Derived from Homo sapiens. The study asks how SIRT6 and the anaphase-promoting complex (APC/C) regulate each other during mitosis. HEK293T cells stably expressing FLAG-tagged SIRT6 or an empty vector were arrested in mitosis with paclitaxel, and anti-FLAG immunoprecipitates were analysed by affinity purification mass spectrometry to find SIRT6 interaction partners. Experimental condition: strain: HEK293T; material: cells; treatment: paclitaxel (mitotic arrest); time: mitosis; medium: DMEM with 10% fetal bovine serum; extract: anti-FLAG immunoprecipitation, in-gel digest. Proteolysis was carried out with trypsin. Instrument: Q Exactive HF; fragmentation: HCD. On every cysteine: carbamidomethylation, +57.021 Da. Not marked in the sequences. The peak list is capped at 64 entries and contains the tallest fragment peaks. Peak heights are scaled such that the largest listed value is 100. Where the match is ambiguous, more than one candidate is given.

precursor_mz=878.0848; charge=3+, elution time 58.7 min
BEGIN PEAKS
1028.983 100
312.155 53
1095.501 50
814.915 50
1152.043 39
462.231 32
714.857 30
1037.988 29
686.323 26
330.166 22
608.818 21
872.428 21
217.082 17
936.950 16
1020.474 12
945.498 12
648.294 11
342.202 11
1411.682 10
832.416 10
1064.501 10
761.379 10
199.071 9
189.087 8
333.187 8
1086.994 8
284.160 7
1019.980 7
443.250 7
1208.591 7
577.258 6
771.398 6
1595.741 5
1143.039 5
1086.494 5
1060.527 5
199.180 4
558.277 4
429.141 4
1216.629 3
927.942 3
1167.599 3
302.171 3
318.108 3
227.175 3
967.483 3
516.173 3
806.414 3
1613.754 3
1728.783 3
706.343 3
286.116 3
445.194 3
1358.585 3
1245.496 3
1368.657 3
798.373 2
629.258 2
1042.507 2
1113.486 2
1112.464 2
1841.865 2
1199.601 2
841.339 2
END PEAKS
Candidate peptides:
- DTILDW(ox)EDSLPDRDLALADEASR (very likely)
Modified residues: oxidation on W6
Monoisotopic mass: 2631.2300 Da
Error: +1.0 ppm
Backbone bonds with an ion: 18 of 22
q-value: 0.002
Protein match: NAD-dependent protein deacylase sirtuin-6 (SIRT6, Q8N6T7)
Measured neutral mass: 2631.233 Da
Order not fixed by the main ion series: D1-T2, P11-D12, A21-R23
What each peak is:
BEGIN PEAKS
1028.983 100 y18-H2O++
312.155 53 b3-H2O+
1095.501 50 y19++
814.915 50 y15++
1152.043 39 y20++
462.231 32 y4+
714.857 30 y13++
1037.988 29 y18++
686.323 26 n/a
330.166 22 b3+
608.818 21 y11++
872.428 21 y16++
217.082 17 b2+
936.950 16 y17++
1020.474 12 b18-NH3++ 13C
945.498 12 y9+
648.294 11 y6+
342.202 11 int. ILD
1411.682 10 y13-NH3+
832.416 10 y8+
1064.501 10 n/a
761.379 10 y7+
199.071 9 b2-H2O+
189.087 8 a2+
333.187 8 y3+
1086.994 8 y19-NH3++
284.160 7 n/a
1019.980 7 b18-NH3++
443.250 7 b4+
1208.591 7 y21++
577.258 6 y5+
771.398 6 y14++
1595.741 5 n/a
1143.039 5 y20-H2O++
1086.494 5 y19-H2O++
1060.527 5 y10+
199.180 4 int. IL-CO
558.277 4 b5+
429.141 4 n/a
1216.629 3 y11+
927.942 3 y17-H2O++
1167.599 3 n/a
302.171 3 a3+
318.108 3 int. DW(ox)
227.175 3 int. IL
967.483 3 n/a
516.173 3 n/a
806.414 3 n/a
1613.754 3 n/a
1728.783 3 n/a
706.343 3 y13-NH3++
286.116 3 n/a
445.194 3 int. EDSL
1358.585 3 n/a
1245.496 3 n/a
1368.657 3 n/a
798.373 2 n/a
629.258 2 n/a
1042.507 2 y10-H2O+
1113.486 2 n/a
1112.464 2 n/a
1841.865 2 n/a
1199.601 2 y11-NH3+
841.339 2 n/a
END PEAKS